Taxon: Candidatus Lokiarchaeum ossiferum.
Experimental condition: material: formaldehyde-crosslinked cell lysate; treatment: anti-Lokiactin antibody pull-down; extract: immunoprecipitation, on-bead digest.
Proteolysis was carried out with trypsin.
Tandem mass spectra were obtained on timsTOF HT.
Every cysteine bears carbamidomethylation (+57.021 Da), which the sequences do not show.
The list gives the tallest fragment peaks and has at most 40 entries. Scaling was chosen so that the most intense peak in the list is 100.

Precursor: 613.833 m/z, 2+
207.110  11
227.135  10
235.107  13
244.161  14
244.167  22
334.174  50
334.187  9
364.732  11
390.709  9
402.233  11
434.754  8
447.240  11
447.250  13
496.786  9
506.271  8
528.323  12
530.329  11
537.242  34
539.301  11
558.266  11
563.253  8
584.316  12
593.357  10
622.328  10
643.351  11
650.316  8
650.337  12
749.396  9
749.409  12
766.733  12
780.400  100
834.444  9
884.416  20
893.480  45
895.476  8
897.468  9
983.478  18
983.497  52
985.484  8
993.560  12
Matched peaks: 207.110 is a2 | 227.135 is y2-NH3 | 235.107 is b2 | 244.167 is y2 | 334.174 is b3 | 390.709 is y7^2+ | 447.250 is y8^2+ | 496.786 is y9^2+ | 528.323 is y5 | 584.316 is b5 | 643.351 is y6 | 780.400 is y7 | 884.416 is b8 | 893.480 is y8 | 983.497 is b9
Top candidate: SFVIHDQGVPK [firm]
Modifications: none
Monoisotopic mass: 1225.6455 Da
Explained intensity: 58%
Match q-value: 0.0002
Measured neutral mass: 1225.651 Da